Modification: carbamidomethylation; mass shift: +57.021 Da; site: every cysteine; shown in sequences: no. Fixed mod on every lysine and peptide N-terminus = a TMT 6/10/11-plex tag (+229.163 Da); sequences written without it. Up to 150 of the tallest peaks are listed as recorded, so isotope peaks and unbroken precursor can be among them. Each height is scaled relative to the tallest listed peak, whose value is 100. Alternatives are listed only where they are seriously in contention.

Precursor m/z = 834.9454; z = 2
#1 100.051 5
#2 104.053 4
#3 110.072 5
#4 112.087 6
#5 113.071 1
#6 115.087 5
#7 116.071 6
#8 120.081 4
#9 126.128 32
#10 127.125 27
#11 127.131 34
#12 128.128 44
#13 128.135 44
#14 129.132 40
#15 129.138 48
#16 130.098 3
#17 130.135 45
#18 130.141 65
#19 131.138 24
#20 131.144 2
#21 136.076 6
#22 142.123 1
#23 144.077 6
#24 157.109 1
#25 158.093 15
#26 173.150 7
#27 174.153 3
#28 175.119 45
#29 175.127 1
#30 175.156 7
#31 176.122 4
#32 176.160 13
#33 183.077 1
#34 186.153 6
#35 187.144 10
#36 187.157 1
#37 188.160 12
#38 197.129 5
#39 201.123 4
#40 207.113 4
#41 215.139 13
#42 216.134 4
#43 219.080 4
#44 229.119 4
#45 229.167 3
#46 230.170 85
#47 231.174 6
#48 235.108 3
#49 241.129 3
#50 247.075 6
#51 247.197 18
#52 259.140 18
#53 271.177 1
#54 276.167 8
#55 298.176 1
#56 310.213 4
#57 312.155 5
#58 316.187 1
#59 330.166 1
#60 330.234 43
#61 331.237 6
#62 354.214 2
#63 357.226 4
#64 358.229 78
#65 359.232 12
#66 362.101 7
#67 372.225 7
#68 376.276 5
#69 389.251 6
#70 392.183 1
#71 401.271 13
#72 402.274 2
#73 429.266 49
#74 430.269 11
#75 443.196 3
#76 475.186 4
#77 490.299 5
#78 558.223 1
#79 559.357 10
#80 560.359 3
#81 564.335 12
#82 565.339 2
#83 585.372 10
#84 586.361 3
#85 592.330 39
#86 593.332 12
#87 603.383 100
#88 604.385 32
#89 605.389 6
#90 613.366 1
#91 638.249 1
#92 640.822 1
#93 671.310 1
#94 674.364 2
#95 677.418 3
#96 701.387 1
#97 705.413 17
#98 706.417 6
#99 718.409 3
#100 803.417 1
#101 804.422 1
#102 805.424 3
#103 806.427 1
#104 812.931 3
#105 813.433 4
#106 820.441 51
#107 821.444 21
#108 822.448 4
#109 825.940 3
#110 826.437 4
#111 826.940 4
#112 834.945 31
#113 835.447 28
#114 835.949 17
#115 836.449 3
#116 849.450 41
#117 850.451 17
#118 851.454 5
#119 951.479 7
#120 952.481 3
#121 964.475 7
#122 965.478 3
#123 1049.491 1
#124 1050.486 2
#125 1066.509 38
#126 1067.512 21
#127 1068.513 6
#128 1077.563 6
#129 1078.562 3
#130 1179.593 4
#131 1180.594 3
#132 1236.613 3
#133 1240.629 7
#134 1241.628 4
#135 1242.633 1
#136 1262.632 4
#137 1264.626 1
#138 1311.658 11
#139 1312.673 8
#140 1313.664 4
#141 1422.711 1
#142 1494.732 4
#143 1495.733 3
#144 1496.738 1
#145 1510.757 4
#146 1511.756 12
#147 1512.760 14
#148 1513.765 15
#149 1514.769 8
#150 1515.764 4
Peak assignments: 104.053 is imm(M) | 112.087 is imm(R-NH3) | 126.128 is reporter ion | 127.125 is reporter ion | 127.131 is reporter ion | 128.128 is reporter ion | 128.135 is reporter ion | 129.132 is reporter ion | 129.138 is reporter ion | 130.135 is reporter ion | 130.141 is reporter ion | 131.138 is reporter ion | 131.144 is reporter ion | 136.076 is imm(Y) | 157.109 is y1-H2O | 158.093 is y1-NH3 | 175.119 is y1 | 176.122 is y1 M+1 | 187.144 is internal-LT-CO | 197.129 is internal-LT-H2O | 201.123 is internal-LD-CO | 207.113 is internal-AY-CO | 215.139 is internal-LT | 219.080 is internal-DM-CO | 229.119 is internal-LD | 230.170 is tag ion | 231.174 is tag ion M+1 | 235.108 is internal-AY | 247.075 is internal-DM | 259.140 is y2-NH3 | 276.167 is y2 | 298.176 is internal-TLT-H2O | 312.155 is internal-DLT-H2O | 316.187 is internal-TLT | 330.166 is internal-DLT | 330.234 is a1 | 331.237 is a1 M+1 | 358.229 is b1 | 359.232 is b1 M+1 | 362.101 is internal-DMD | 372.225 is y3-NH3 | 389.251 is y3 | 392.183 is internal-YLD | 401.271 is a2 | 402.274 is a2 M+1 | 429.266 is b2 | 430.269 is b2 M+1 | 475.186 is internal-LDMD | 490.299 is y4 | 564.335 is a3 | 565.339 is a3 M+1 | 585.372 is y5-H2O | 586.361 is y5-NH3 | 592.330 is b3 | 593.332 is b3 M+1 | 603.383 is y5 | 604.385 is y5 M+1 | 605.389 is y5 M+2 | 677.418 is a4 | 701.387 is y6-NH3 | 705.413 is b4 | 706.417 is b4 M+1 | 718.409 is y6 | 803.417 is b5-NH3 | 820.441 is b5 | 821.444 is b5 M+1 | 822.448 is b5 M+2 | 825.940 is parent-H2O++ | 826.437 is parent-NH3++ | 826.940 is parent-NH3++ M+1 | 834.945 is parent++ | 835.447 is parent++ M+1 | 835.949 is parent++ M+2 | 836.449 is parent++ M+3 | 849.450 is y7 | 850.451 is y7 M+1 | 851.454 is y7 M+2 | 951.479 is b6 | 952.481 is b6 M+1 | 964.475 is y8 | 965.478 is y8 M+1 | 1049.491 is b7-NH3 | 1066.509 is b7 | 1067.512 is b7 M+1 | 1068.513 is b7 M+2 | 1077.563 is y9 | 1078.562 is y9 M+1 | 1179.593 is b8 | 1180.594 is b8 M+1 | 1240.629 is y10 | 1241.628 is y10 M+1 | 1242.633 is y10 M+2 | 1262.632 is b9-H2O | 1311.658 is y11 | 1312.673 is y11 M+1
Best match: QAYLDMDLTLTR
Chance of being right: 99%
Calculated monoisotopic mass: 1667.8755 Da | Error: +0.4 ppm | Cleavages seen: 11 of 11 | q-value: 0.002 | Source protein: Reticulon-2 (Rtn2, O70622) | Protein positions: 341-352 | Organism: Mus musculus | Order not fixed by the main ion series: none

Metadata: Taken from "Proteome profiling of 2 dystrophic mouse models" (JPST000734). organism=Mus musculus. Conditions of this sample: strain: C57BL/6 background; material: tibialis anterior muscle; health: mixed: healthy and Duchenne muscular dystrophy models; multiplexed genotypes: wild type, mdx, mdx52 (3 mice each); fraction: IEF fraction 24. Digestion of the proteins employed trypsin. Instrument and fragmentation method: Q Exactive, HCD.